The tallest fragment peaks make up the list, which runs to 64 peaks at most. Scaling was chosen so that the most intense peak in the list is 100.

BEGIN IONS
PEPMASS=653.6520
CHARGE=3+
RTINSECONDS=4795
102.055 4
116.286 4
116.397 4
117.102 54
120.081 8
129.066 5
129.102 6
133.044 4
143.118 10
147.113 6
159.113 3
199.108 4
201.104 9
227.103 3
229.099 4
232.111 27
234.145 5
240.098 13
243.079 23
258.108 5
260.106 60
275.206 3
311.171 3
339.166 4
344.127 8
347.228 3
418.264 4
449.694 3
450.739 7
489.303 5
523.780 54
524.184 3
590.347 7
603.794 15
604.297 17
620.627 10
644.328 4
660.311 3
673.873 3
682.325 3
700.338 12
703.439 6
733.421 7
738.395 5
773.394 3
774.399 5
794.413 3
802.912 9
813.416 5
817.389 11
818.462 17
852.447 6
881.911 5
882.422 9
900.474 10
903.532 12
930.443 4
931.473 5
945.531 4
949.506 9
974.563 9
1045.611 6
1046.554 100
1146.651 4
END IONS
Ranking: {"VPESFLEDIADADERPR": 0.90}
PTMs: none
Monoisotopic mass: 1957.9381 Da
Intensity explained: 8%
Order taken from the database: S4-F5, L6-R17
Fragment assignments: y12++ = 700.338; y14++ = 817.389; y15++ = 881.911; y16++ = 930.443; y16+++ = 620.627; imm(E) = 102.055; imm(F) = 120.081
Apparently also in the isolation window: VC[Carbamidomethyl]PMDLTAALSK (2+, m/z 653.33): y1 = 147.113; y2 = 234.145; b2 = 260.106; y3 = 347.228; y4 = 418.264; y5 = 489.303; y6 = 590.347; y7 = 703.439; y8 = 818.462; y9 = 949.506; y10 = 1046.554

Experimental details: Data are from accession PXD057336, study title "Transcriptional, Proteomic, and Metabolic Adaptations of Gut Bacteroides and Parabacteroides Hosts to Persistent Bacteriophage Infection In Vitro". enzyme=trypsin. Run on Orbitrap Exploris 480, fragmented with HCD.